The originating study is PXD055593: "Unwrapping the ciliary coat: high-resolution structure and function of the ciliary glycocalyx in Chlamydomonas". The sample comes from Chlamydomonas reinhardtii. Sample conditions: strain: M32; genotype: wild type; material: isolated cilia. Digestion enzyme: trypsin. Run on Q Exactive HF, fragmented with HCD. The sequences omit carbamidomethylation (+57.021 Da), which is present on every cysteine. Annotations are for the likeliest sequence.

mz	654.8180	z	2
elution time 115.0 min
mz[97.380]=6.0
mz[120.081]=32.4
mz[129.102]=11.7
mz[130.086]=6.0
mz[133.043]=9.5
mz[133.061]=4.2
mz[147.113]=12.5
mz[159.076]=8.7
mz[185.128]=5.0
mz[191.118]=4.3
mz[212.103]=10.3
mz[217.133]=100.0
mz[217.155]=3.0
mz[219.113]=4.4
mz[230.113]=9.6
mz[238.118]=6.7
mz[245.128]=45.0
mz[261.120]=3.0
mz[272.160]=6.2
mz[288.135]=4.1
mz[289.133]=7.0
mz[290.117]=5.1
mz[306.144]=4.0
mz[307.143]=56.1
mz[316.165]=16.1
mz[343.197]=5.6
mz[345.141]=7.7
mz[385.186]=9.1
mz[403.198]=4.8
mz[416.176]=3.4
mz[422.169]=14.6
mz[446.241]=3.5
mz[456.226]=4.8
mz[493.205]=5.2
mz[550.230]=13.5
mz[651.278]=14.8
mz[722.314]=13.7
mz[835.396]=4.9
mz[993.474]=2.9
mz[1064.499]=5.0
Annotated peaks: y1 +K at 147.113; y2 +C at 307.143; y3 +D at 422.169; y4 +A at 493.205; y5 +G at 550.230; y6 +T at 651.278; y7 +A at 722.314; y8 +L at 835.396; y10 +SA at 993.474; y11 +A at 1064.499; b2 +PF at 245.128; b3 +A at 316.165; b4 +S at 403.198; y1-H2O at 129.102; y1-NH3 at 130.086; y2-H2O at 289.133; y2-NH3 at 290.117; b4-H2O at 385.186; b5-H2O at 456.226; a2 at 217.133; int(AS) at 159.076; int(AL) at 185.128; int(FA-CO) at 191.118; int(ASA-H2O) at 212.103; int(FA) at 219.113; int(ASA) at 230.113; int(SAL) at 272.160; int(FAS-H2O) at 288.135; int(FAS) at 306.144; int(ASAL) at 343.197; int(TGAD) at 345.141; imm F at 120.081; imm C(cam) at 133.043
Proposed sequence: PFASALATGADCK - 0.99
Formula: C56H89N15O19S; Calculated mass: 1307.6180 Da; Explained intensity: 94%; Backbone bonds with an ion: 11 of 12; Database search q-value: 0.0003; Residues the ladder does not order: P1-F2